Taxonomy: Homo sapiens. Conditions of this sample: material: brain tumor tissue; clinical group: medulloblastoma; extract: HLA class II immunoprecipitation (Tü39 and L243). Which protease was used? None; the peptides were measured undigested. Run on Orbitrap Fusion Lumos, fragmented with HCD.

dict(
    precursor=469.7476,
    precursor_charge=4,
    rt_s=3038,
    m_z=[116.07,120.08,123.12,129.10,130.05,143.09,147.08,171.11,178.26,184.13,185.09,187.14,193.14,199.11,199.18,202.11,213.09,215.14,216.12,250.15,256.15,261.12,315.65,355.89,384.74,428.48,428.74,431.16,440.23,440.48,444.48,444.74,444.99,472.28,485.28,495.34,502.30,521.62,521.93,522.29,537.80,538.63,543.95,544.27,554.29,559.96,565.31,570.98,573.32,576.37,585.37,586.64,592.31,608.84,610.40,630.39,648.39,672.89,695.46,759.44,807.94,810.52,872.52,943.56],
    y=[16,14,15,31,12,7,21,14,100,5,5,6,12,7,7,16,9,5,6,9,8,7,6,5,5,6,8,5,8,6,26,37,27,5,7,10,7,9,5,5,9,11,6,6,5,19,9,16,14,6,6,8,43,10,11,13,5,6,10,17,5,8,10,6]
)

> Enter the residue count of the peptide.
It contains 17 residues.

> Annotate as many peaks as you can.
y(1)-17 at 130.05, y(1) at 147.08, a(2) at 171.11, b(2) at 199.11, y(2) at 261.12, internal PDAM[Oxidation] at 431.16, y(16)^4+ at 444.48, y(16)^4+ 13C at 444.74, y(16)^4+ 13C2 at 444.99, y(8)^2+ at 472.28, y(4) at 502.30, y(14)^3+ at 521.62, y(9)^2+ at 537.80, y(15)^3+ at 559.96, y(10)^2+ at 573.32, y(16)^3+ at 592.31, y(11)^2+ at 608.84, y(5) at 630.39, y(12)^2+ at 672.89, y(6) at 759.44, y(7) at 872.52, y(8) at 943.56

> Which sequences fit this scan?
- TPDAM[Oxidation]KAAMALEKKLNQ, secure